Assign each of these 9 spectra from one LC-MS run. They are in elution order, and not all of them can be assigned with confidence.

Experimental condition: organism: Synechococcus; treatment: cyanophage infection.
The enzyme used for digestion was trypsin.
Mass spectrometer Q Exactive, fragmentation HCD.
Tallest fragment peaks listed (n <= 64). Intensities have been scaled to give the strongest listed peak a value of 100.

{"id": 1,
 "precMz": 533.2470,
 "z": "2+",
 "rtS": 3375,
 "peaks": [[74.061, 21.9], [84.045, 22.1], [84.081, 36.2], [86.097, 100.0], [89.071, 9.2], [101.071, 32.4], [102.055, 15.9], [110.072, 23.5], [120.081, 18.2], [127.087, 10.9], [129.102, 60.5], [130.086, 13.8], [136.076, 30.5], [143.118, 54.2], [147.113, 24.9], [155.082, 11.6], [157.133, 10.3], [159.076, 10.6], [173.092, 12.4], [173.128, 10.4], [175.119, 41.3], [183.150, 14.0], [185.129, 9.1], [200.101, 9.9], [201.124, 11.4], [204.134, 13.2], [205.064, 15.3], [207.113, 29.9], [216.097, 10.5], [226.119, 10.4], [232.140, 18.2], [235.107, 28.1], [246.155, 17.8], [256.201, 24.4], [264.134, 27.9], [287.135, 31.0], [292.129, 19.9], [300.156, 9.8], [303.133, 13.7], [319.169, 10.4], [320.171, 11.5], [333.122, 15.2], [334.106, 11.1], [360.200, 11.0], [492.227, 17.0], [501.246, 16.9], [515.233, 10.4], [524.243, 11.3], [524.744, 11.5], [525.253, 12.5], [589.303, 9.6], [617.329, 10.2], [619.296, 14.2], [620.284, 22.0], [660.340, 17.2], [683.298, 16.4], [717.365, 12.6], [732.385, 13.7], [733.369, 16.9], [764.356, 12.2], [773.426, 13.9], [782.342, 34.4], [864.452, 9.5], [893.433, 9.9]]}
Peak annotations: imm. Q-NH3 = 84.045, imm. L/I = 86.097, imm. Q = 101.071, y1 = 175.119, b2 = 205.064, y2 = 232.140, b3 = 333.122, y4 = 492.227, p-CH4SO++ = 501.246, p-H2O++ = 524.243, p-H2O++ iso1 = 524.744, y5 = 620.284, y6 = 733.369
Likeliest peptide: M[+15.9949]GQIQMQ[+0.9840]GR, outside chance; alternatively M[+15.9949]GQIQ[+0.9840]MQGR, outside chance; alternatively M[+15.9949]GQ[+0.9840]IQMQGR, outside chance; alternatively M[+15.9949]GQIQMQGR as its M+1 isotope, outside chance
Precursor neutral mass: 1064.479 Da

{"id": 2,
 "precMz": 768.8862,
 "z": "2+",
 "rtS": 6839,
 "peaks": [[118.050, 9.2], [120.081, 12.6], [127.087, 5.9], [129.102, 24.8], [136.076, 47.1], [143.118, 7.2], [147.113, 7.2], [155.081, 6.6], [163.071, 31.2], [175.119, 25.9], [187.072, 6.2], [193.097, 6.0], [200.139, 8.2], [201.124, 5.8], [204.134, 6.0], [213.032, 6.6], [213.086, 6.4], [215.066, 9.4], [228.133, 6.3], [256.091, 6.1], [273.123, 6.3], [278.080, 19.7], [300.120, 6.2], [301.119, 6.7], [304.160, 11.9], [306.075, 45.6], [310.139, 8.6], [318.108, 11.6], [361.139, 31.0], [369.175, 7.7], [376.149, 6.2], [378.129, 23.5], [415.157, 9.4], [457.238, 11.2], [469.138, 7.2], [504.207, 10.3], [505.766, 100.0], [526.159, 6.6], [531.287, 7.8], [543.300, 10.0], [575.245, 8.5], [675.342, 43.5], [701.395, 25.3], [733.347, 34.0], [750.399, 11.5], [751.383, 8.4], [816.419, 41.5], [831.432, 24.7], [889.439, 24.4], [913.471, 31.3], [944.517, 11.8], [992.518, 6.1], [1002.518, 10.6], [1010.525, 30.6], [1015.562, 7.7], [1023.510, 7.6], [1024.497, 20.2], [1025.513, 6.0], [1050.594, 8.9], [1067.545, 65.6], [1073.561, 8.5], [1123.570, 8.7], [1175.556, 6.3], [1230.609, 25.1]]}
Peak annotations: nothing assigned
Likeliest peptide: no confident match
Precursor neutral mass: 1535.758 Da

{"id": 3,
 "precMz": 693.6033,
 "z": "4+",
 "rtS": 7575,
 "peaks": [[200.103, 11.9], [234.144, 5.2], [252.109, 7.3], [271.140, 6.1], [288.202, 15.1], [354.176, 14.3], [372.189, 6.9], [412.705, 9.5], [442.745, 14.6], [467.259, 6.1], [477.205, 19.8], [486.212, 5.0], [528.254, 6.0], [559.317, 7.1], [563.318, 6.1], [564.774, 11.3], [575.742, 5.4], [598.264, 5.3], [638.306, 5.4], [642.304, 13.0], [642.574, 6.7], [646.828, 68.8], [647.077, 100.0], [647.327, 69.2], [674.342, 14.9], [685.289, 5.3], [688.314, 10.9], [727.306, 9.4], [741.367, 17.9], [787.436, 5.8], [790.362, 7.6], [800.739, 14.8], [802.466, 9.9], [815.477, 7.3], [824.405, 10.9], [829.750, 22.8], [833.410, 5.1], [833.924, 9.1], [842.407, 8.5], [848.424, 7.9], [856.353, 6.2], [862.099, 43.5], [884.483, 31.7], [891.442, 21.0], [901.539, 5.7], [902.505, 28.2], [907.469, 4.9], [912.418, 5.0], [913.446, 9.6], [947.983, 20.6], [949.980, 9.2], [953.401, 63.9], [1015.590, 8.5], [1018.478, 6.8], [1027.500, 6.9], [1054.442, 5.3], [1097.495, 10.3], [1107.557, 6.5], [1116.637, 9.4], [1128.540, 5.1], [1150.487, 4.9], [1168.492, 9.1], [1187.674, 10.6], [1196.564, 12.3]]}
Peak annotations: y2 = 234.144, y10++ = 563.318, y23++++ = 646.828, y23++++ iso1 = 647.077, y23++++ iso2 = 647.327, y21+++ = 800.739, y7 = 802.466, y22+++ = 829.750, y23+++ = 862.099, y8 = 901.539, y16++ = 949.980, y19++ = 1107.557
Likeliest peptide: SVPSSVDSISYKEHESHVEIVNLSK as its M+1 isotope, probable
Precursor neutral mass: 2770.384 Da (M+1 peak)

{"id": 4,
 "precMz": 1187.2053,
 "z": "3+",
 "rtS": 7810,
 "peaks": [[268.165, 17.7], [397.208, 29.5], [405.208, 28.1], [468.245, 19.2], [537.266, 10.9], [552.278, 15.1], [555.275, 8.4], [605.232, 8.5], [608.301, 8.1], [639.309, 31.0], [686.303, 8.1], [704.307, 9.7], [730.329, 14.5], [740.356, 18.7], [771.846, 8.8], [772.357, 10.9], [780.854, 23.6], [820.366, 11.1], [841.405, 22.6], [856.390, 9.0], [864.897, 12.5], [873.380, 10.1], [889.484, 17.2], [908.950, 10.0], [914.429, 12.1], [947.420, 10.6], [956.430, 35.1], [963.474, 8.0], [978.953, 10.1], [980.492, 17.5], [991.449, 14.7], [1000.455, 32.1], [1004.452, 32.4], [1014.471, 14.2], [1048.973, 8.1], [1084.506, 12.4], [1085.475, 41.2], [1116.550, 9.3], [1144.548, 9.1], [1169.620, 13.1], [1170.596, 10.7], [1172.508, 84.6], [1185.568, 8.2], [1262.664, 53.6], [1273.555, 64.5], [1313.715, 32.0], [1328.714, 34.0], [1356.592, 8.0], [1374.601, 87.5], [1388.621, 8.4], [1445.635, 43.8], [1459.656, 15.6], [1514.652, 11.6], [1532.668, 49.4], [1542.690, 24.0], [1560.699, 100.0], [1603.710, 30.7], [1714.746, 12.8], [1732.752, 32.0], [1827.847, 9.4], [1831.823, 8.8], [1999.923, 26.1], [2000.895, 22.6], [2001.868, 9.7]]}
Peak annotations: internal PAV = 268.165, internal PAVE = 397.208, y3 = 405.208, internal PAVEA = 468.245, y4 = 552.278, internal PAVEAS = 555.275, y5 = 639.309, b7-H2O = 686.303, b7 = 704.307, b14++ = 730.329, y6 = 740.356, b15-H2O++ = 771.846, b15++ = 780.854, b16-H2O++ = 820.366, y7 = 841.405, b17-NH3++ = 856.390, b17++ = 864.897, b18++ = 914.429, y8 = 956.430, b19++ = 978.953, y19-H2O++ = 991.449, y19++ = 1000.455, b9 = 1004.452, b20++ = 1014.471, b21-H2O++ = 1048.973, b22-H2O++ = 1084.506, y9 = 1085.475, y10 = 1172.508, y11 = 1273.555, y12-H2O = 1356.592, y12 = 1374.601, b13 = 1388.621, y13 = 1445.635, b14 = 1459.656, y14-H2O = 1514.652, y14 = 1532.668, b15 = 1560.699, y15 = 1603.710, y16-H2O = 1714.746, y16 = 1732.752, b18 = 1827.847, y17 = 1831.823, y19 = 1999.923
Likeliest peptide: SDATTEVK[+57.0215]DPATDATPAVEASATTSEDTTSFTER, uncertain; alternatively SDATTEVKD[+57.0215]PATDATPAVEASATTSEDTTSFTER, outside chance
The doubt is over which residue is modified.
Precursor neutral mass: 3558.594 Da

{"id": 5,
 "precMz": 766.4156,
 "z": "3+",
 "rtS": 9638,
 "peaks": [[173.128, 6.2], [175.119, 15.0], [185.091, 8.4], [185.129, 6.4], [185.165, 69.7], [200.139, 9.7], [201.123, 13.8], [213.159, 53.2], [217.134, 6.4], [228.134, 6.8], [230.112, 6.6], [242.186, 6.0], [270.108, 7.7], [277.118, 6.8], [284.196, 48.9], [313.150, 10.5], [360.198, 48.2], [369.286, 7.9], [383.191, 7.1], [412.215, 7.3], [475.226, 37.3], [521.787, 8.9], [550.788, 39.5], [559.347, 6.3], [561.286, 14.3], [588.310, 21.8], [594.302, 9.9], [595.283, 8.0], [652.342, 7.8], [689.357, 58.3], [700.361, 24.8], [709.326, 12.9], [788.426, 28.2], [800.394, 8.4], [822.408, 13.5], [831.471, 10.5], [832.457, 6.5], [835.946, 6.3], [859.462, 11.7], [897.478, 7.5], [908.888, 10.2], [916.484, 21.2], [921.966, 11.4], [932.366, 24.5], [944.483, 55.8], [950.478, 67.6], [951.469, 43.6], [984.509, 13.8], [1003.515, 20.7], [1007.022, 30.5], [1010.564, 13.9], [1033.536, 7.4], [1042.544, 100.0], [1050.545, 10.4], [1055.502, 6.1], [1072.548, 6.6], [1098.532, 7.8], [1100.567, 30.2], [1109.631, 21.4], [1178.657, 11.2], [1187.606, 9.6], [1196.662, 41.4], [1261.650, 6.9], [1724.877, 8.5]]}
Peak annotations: internal VT-CO = 173.128, y1 = 175.119, internal SP = 185.091, internal IA = 185.129, a2 = 185.165, internal VT = 201.123, b2 = 213.159, internal IGG = 228.134, b3 = 284.196, internal PSGA = 313.150, y3 = 360.198, y4 = 475.226, y11++ = 550.788, y5 = 588.310, y12++ = 594.302, y6 = 689.357, y7 = 788.426, y16++ = 835.946, y8 = 859.462, y9 = 916.484, y18++ = 921.966, y19++ = 950.478, y10 = 1003.515, y20++ = 1007.022, b10 = 1010.564, y21-H2O++ = 1033.536, y21++ = 1042.544, y11 = 1100.567, b11 = 1109.631, b12-H2O = 1178.657, y12 = 1187.606, b12 = 1196.662
Likeliest peptide: VIAIGGDRVEVSPSGAVTLN[+0.9840]GQR as its M+1 isotope, favoured
Precursor neutral mass: 2296.225 Da (M+1 peak)

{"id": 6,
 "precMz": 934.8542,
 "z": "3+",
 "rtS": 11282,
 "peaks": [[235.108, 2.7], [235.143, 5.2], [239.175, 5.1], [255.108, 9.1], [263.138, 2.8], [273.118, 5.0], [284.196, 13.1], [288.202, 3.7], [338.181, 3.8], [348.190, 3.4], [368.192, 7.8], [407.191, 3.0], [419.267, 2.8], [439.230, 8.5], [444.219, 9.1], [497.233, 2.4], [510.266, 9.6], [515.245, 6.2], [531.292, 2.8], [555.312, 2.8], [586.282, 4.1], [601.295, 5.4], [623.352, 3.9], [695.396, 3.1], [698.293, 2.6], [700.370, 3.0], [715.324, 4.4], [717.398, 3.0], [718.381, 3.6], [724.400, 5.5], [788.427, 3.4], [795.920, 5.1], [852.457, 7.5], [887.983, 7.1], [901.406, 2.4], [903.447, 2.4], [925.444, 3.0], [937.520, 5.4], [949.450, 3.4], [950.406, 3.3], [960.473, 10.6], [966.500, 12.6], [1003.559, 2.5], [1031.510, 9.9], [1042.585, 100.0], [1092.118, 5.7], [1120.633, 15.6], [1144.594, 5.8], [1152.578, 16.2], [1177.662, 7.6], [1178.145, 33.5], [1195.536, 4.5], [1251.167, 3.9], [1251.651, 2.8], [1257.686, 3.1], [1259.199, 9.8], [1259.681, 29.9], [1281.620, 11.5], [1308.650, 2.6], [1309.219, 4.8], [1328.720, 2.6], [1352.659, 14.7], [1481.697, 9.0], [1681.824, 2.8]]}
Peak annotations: internal VY-CO = 235.143, internal VY = 263.138, b3 = 284.196, y2 = 288.202, internal NLPN = 439.230, b6-H2O = 601.295, b7-H2O = 700.370, b7 = 718.381, y14++ = 795.920, y15++ = 852.457, y16++ = 887.983, y17++ = 937.520, y19++ = 1042.585, y20++ = 1092.118, y21++ = 1120.633, y22++ = 1178.145, y23-NH3++ = 1251.167, b24++ = 1257.686, y23++ = 1259.681, y24++ = 1309.219
Likeliest peptide: LAVYN[+0.9840]GVPLVALGAQPENLPNRPEIR as its M+1 isotope, probable
Precursor neutral mass: 2801.541 Da (M+1 peak)

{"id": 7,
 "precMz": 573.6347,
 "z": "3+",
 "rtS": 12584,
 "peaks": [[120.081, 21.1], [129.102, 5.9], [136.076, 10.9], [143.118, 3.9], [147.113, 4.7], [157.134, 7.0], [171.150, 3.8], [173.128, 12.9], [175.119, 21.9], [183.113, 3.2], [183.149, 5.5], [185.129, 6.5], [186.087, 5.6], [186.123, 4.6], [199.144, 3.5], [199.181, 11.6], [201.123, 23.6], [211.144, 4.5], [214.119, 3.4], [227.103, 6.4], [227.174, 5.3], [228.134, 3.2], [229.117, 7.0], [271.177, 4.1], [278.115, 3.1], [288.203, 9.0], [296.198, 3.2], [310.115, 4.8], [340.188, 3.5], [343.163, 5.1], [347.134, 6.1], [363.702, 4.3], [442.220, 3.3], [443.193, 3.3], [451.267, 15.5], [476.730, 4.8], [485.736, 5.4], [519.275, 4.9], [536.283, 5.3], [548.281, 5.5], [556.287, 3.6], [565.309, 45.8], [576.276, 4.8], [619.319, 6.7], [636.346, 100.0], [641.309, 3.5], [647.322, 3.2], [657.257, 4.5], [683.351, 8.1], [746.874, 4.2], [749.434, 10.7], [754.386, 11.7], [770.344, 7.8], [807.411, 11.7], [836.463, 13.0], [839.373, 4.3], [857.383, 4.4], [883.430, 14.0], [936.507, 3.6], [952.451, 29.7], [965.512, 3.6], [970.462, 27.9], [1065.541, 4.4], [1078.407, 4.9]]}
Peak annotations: imm. F = 120.081, imm. Y = 136.076, internal IA-CO = 157.134, internal SI-CO = 173.128, y1 = 175.119, internal SI-H2O = 183.113, internal IA = 185.129, internal AN = 186.087, a2 = 199.181, internal SI = 201.123, b2 = 227.174, internal LD = 229.117, y2-NH3 = 271.177, internal NY = 278.115, y2 = 288.203, internal DH[+57.0215] = 310.115, b7++ = 442.220, y3 = 451.267, b8-H2O++ = 476.730, b8++ = 485.736, b4 = 536.283, y4-NH3 = 548.281, y4 = 565.309, y5-NH3 = 619.319, y5 = 636.346, b5 = 683.351, y6 = 749.434, b6 = 754.386, y7 = 836.463, b7 = 883.430, b8-H2O = 952.451, y8 = 965.512, b8 = 970.462, b9-H2O = 1065.541
Likeliest peptide: LLDH[+57.0215]FAESIANYLR, uncertain; alternatively LLD[+57.0215]HFAESIANYLR, outside chance; alternatively [+57.0215]-LLDHFAESIANYLR, outside chance
The doubt is over which residue is modified.
Precursor neutral mass: 1717.882 Da

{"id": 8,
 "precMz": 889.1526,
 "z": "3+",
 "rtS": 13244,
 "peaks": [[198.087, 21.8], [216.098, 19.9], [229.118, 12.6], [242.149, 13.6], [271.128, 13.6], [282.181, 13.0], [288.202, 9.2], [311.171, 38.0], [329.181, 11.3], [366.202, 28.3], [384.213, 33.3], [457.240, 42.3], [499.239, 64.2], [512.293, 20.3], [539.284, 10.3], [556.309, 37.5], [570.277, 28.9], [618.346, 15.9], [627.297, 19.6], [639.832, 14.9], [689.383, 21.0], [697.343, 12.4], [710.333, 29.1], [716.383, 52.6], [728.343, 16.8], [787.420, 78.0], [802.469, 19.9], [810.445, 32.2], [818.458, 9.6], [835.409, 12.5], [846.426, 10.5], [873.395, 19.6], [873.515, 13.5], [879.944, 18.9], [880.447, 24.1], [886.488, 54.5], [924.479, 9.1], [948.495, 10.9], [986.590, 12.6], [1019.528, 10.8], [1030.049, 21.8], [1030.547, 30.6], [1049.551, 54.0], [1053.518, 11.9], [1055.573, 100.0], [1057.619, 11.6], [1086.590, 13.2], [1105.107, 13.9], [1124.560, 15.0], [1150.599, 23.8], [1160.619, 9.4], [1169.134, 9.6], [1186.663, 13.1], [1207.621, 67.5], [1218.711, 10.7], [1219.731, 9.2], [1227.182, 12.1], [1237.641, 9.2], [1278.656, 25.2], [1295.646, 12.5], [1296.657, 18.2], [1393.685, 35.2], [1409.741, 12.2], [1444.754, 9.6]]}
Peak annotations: b2-H2O = 198.087, b2 = 216.098, b3-H2O = 311.171, b3 = 329.181, b4 = 457.240, b5-NH3 = 539.284, b5 = 556.309, y6 = 618.346, y7 = 689.383, y8 = 802.469, y10 = 986.590, y21++ = 1055.573, y11 = 1057.619, y22++ = 1105.107, y23-NH3++ = 1160.619, y23++ = 1169.134, y12 = 1186.663
Likeliest peptide: [+57.0215]-GTIQVPAAADKEQLEALALASEIAAK, uncertain
Precursor neutral mass: 2664.436 Da

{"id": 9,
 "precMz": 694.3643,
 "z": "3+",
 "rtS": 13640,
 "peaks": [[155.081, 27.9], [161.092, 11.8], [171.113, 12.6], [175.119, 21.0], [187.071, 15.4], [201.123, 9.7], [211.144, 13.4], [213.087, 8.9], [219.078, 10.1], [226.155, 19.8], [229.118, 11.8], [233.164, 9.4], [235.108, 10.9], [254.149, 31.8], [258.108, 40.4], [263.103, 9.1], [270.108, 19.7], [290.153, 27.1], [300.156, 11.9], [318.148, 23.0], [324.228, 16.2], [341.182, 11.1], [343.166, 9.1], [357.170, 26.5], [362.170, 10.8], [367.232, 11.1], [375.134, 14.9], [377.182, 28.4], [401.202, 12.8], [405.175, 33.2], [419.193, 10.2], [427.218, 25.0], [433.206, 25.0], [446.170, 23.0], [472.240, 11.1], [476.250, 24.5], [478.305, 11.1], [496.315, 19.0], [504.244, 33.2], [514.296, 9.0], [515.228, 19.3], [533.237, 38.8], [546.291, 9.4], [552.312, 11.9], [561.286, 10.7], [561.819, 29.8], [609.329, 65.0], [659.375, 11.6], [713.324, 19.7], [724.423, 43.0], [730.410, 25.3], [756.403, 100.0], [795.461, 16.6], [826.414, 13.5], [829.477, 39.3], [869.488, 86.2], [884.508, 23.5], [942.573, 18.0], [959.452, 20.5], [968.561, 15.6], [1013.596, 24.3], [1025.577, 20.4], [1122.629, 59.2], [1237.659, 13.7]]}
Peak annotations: internal PG = 155.081, y1 = 175.119, internal LD-CO = 201.123, internal DP = 213.087, internal LD = 229.118, b2-CH4SO = 254.149, internal DPG = 270.108, a2 = 290.153, b2 = 318.148, internal PGVI = 367.232, b3 = 419.193, internal PTLD = 427.218, b4-H2O = 515.228, b4 = 533.237, y4 = 552.312, y10++ = 561.819, y5 = 609.329, b6-H2O = 713.324, y6 = 756.403, b7-H2O = 826.414, y7 = 869.488, b8 = 959.452, y8 = 968.561, y9 = 1025.577, y10 = 1122.629, y11 = 1237.659
Likeliest peptide: [+57.0215]-M[+15.9949]ITNPTLDPGVIFGYLTR, favoured
Precursor neutral mass: 2080.071 Da